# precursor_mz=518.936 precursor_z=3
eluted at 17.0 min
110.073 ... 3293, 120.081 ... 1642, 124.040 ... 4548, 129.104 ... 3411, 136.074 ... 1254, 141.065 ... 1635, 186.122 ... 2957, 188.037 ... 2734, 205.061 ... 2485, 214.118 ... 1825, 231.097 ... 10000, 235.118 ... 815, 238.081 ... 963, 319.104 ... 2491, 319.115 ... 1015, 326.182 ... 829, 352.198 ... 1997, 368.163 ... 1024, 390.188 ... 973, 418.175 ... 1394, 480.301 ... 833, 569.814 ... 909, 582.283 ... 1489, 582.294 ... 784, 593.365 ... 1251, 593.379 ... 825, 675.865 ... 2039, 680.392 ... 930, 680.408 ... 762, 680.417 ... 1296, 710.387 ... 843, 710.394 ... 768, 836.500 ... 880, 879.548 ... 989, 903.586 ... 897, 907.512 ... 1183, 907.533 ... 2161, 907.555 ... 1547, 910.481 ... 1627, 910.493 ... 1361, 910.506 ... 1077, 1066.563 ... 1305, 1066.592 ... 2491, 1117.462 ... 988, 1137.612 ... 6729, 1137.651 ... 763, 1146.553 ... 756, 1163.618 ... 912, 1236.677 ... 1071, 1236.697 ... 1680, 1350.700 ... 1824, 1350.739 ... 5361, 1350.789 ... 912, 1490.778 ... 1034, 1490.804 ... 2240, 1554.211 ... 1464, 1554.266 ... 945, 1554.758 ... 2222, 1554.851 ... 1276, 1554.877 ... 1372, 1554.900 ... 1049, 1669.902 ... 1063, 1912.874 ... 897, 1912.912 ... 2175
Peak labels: 231.097 y2, 368.163 y3, 582.283 y5, 710.387 y6, 910.493 y8, 1066.592 y10, 1137.612 y11, 1236.697 y12, 1350.739 y13, 675.865 y13^2, 205.061 b2, 319.104 b3, 418.175 b4, 141.065 b2-CH4SO, 352.198 int TLH, 110.073 imm. H
Interpretation: GM[Oxidation]NVAGVSLKTLHPD
Posterior probability: 99%
Chemical formula: C66H111N19O22S; Cleavages seen: 9 of 14; Protein: L-lactate dehydrogenase A chain (LDHA, P00338); Protein's organism: Homo sapiens; Neutral mass: 1553.786 Da

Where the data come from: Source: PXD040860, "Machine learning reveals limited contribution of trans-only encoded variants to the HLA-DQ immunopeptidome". This sample is of Homo sapiens origin. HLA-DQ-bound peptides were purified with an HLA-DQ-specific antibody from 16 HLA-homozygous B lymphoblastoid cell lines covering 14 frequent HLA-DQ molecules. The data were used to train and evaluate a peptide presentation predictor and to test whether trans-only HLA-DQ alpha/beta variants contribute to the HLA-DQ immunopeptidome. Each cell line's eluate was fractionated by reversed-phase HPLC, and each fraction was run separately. Sample details: run type: fraction series; strain: IHW09100; material: HLA-homozygous B lymphoblastoid cells; medium: RPMI with 15% fetal bovine serum and sodium pyruvate; extract: HLA-DQ-bound peptides (SPVL3 antibody affinity eluate); fraction: RP-HPLC fraction 21. Protease digestion: not performed. Mass spectrometer: TripleTOF 5600.